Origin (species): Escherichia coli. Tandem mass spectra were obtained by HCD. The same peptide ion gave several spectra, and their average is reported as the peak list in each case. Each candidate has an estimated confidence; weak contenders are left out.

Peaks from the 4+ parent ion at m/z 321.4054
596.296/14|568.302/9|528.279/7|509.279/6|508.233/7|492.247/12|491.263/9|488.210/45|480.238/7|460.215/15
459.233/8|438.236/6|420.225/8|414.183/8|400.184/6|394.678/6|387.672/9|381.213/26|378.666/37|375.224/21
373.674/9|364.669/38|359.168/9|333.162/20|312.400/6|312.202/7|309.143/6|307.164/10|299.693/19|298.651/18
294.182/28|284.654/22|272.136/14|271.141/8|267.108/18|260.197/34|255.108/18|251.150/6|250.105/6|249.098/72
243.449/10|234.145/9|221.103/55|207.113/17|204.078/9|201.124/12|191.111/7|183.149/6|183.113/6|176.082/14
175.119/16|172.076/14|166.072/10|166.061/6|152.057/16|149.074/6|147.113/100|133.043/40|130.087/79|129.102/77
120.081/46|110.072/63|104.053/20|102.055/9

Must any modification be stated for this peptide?
Yes: carbamidomethylation on C6.

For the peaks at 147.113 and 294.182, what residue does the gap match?
Observed difference: 147.069. Matching residue: phenylalanine (F). Residue mass: 147.068.

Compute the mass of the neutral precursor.
1281.592 Da. Working: subtract the proton mass 1.00728 from the m/z, then multiply by 4.

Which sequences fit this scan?
#1 EHPLHC[Carbamidomethyl]AGSFK, 99%

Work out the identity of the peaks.
102.055 a1; 110.072 H immonium; 120.081 F immonium; 129.102 y1-18; 130.087 y1-17; 133.043 C(cam) immonium; 147.113 y1; 191.111 y3^2; 249.098 b2-18; 250.105 b2-18 M+1; 251.150 internal LH; 267.108 b2; 294.182 y2; 298.651 b5-18^2; 378.666 b6-18^2; 381.213 y3; 387.672 b6^2; 394.678 y7-18^2; 414.183 b7-18^2; 420.225 y4-18; 438.236 y4; 459.233 b4-18; 491.263 y5-18; 492.247 y5-17; 508.233 internal PLHC[Carbamidomethyl]; 596.296 b5-18

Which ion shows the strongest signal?
m/z 147.113 corresponds to y1, i.e. the last residue (K), charge 1+.